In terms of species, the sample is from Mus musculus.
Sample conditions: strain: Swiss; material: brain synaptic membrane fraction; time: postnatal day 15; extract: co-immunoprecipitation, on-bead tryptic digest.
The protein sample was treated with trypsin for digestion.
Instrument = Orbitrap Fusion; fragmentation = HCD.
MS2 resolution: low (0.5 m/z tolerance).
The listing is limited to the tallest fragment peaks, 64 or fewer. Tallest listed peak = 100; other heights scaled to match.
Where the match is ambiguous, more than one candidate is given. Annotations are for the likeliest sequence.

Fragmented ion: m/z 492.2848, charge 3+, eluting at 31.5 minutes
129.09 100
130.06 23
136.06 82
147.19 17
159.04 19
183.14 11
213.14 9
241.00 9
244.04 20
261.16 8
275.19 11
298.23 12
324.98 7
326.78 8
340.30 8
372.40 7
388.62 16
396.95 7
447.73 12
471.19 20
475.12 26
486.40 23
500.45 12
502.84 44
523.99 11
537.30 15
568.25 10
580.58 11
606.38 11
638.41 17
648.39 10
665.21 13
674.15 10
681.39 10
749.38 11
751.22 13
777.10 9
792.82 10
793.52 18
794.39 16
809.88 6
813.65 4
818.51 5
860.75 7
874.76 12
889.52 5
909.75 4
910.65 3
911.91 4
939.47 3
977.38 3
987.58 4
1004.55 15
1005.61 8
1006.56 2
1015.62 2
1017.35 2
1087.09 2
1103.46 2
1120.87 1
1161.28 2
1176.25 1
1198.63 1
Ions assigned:
y1+	147.19
y2+	261.16
y4+	537.30
y8+	1004.55
y8++	502.84
y11++	674.15
b4+	471.19
b5+	568.25
b6+	681.39
y1-H2O+	129.09
y2-NH3+	244.04
y5-NH3+	648.39
y7-H2O+	889.52
y8-NH3+	987.58
prec-H2O+++	486.40
immonium Y	136.06
immonium W	159.04
y8+ isotope	1005.61
Interpretation: KWGVPIEKIYNK
Est. probability: 99%
Mods: none | Explained intensity: 52% | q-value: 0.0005 | Neutral mass: 1473.833 Da | Residues the ladder does not order: W2-V4, E7-K8, I9-Y10